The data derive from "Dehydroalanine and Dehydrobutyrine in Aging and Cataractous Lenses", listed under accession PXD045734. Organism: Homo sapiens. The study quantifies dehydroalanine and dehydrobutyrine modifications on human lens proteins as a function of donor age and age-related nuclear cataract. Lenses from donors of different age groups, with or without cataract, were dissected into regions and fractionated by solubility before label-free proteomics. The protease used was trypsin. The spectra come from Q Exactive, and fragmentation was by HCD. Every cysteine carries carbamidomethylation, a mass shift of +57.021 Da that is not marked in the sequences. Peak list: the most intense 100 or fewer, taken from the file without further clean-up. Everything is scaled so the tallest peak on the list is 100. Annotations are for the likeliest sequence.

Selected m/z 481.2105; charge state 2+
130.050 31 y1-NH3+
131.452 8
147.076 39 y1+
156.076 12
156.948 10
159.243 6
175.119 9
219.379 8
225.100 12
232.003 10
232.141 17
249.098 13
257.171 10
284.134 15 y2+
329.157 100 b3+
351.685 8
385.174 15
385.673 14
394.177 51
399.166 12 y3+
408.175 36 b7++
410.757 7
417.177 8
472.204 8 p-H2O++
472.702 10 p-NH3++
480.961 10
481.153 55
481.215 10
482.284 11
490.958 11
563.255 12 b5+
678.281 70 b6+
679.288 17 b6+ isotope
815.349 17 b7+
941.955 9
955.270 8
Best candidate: RGDYADHQ, probable, 95%
PTMs: none; Calculated monoisotopic mass: 960.4050 Da; Backbone bonds with an ion: 4 of 7; Source protein: Gamma-crystallin D (CRYGD, P07320); Position in protein: 60-67; Organism: Homo sapiens; Observed mass: 960.406 Da; Cleavage: one end was not made by the enzyme